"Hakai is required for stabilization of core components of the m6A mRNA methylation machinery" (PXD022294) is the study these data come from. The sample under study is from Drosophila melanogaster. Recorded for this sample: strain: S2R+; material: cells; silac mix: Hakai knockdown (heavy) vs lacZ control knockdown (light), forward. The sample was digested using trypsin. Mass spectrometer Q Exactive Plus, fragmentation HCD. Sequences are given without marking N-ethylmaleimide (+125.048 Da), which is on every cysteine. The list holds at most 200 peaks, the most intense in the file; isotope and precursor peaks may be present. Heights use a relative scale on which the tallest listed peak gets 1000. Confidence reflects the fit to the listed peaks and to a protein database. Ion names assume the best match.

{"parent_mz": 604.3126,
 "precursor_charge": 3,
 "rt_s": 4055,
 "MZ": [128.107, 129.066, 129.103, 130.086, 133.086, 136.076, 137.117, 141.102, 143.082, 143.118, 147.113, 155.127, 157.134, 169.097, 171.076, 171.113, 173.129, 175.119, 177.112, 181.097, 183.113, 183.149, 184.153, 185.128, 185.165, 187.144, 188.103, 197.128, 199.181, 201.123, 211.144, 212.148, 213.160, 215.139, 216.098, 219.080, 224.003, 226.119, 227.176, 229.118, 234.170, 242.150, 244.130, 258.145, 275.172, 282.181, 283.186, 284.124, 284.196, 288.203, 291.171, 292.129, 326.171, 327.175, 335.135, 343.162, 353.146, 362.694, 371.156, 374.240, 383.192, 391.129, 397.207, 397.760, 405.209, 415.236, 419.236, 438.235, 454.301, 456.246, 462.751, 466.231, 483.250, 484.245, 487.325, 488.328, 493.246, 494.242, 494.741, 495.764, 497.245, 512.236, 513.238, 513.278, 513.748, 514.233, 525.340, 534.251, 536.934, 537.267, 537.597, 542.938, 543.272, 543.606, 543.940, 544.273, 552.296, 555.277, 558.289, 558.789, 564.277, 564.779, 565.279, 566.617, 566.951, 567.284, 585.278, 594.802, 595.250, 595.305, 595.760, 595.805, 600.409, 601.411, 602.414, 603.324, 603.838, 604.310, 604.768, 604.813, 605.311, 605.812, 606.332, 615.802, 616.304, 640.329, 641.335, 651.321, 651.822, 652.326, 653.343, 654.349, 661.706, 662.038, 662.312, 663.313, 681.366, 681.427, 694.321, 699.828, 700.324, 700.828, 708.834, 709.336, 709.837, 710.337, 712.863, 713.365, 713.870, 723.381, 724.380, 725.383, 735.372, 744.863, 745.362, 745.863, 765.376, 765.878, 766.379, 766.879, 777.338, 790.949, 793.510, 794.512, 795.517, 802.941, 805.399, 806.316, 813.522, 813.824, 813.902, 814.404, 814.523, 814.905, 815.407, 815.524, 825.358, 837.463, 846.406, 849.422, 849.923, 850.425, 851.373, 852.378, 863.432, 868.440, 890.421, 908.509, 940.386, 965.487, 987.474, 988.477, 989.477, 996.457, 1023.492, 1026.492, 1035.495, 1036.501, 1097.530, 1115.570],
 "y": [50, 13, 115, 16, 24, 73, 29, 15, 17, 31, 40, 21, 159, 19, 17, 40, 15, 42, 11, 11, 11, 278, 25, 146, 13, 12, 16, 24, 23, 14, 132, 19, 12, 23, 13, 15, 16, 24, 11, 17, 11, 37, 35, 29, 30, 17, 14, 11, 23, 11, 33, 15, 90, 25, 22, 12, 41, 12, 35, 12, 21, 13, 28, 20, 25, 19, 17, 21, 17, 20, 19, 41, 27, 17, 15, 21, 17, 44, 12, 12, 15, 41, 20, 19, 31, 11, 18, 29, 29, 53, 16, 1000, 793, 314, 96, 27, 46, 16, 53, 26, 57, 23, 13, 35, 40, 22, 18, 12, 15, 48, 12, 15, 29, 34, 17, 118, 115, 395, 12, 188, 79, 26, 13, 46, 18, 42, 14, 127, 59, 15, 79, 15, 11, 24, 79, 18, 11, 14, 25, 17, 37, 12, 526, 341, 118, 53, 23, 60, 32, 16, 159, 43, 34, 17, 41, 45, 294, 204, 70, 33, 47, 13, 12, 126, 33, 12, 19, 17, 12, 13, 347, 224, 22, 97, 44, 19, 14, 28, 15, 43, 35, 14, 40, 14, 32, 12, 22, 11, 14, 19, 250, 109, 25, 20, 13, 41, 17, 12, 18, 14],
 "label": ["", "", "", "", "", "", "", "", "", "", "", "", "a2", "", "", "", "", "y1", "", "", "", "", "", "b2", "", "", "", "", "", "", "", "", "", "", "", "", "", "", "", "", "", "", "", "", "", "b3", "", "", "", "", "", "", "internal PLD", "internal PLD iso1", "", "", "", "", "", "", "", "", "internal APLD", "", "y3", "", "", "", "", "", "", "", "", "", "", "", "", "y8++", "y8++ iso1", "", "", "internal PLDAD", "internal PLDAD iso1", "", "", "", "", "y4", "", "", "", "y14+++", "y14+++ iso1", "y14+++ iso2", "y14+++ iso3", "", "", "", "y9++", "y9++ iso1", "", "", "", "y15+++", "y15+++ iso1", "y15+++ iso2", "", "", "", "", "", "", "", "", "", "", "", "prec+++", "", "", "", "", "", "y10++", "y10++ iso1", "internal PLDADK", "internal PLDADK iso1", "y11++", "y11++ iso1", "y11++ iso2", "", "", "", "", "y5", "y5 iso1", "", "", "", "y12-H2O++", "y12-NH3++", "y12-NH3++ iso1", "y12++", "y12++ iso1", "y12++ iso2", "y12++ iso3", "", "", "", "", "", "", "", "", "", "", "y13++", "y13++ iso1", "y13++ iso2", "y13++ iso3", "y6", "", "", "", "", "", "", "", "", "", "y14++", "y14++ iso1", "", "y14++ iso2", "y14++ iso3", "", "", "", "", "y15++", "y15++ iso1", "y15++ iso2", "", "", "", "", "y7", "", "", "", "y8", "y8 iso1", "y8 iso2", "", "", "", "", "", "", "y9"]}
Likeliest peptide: IAPLDADKPLDQQ[+0.9840]TER
ID confidence: high
Other candidates: IAPLDADKPLDQ[+0.9840]QTER - very low
Same sequence; the site is what is uncertain.
Modifications: deamidation on Q13; Formula: C77H127N21O29; Precursor mass error: +2.8 ppm; Share of listed intensity explained: 61%; Backbone bonds with an ion: 14 of 15; From protein: IGF-II mRNA-binding protein, isoform L (Imp, M9NF14); Stretches of unproven order: T14-E15